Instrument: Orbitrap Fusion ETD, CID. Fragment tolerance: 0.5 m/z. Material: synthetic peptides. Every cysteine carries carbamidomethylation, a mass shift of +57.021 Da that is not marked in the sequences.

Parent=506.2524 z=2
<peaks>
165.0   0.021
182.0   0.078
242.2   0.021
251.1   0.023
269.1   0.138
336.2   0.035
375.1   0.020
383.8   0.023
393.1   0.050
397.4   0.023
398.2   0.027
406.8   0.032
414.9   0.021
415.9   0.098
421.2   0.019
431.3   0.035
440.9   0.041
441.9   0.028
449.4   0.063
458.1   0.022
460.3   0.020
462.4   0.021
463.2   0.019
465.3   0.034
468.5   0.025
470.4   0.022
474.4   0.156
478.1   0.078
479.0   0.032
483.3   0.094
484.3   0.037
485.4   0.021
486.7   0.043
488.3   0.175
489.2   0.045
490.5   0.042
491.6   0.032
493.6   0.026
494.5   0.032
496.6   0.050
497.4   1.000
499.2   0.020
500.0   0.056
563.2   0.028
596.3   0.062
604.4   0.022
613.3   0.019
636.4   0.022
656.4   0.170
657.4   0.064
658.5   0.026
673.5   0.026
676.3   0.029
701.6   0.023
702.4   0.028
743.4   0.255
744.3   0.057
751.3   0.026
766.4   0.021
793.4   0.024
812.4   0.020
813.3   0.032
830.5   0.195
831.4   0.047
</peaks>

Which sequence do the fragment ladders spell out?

A neutral mass of 1010.490 Da follows from the precursor at m/z 506.2524 with charge 2+.

In the y series, reading runs from the C-terminus and begins at water plus a proton (19.018):
y1 182.0: +163.0 = Y
y2 269.1: +87.1 = S
y4 563.2: +294.1 = maybe F + F, or F + M(+15.99), or M + Y, or M(+15.99) + M(+15.99); order not shown
y5 676.3: +113.1 = L/I
y6 813.3: +137.0 = H
From the last y ion to the intact peptide (MH+): 198.2 = maybe P + T, or V + V; order not shown

Start at 1.007 (a proton) and follow the b series from the N-terminus:
b ion 336.2: +335.2 = an open gap
b ion 596.3: +260.1 = maybe E + M, or F + L/I, or L/I + M(+15.99), or P + Y; order not shown
b ion 743.4: +147.1 = a gap consistent with F, or M(+15.99)
b ion 830.5: +87.1 = S
The gap from the last b ion to the whole peptide (MH+, less water) is 163.0, which corresponds to Y

b 596.3 plus y 563.2 differs from the neutral mass plus two protons by 147.0 = F

Reading, N- to C-terminus: [198.2]HLF[147.1]SY (unresolved stretches are given as masses). Any L could be I.

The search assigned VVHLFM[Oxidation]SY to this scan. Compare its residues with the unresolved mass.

- VV: calculated 198.137, observed 198.2
- M[Oxidation]: calculated 147.035, observed 147.1
Whole peptide: calculated 1010.490 Da, measured 1010.490.

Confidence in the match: 99%
Peak labels:
y1: 182.0
y2-H2O: 251.1
y2: 269.1
b3: 336.2
b7++ or y3: 415.9
b4-H2O: 431.3
parent-H2O++: 497.4
y4: 563.2
b5: 596.3
y5: 676.3
b6: 743.4
b6 isotope: 744.3
b7-H2O: 812.4
y6: 813.3
b7: 830.5
b7 isotope: 831.4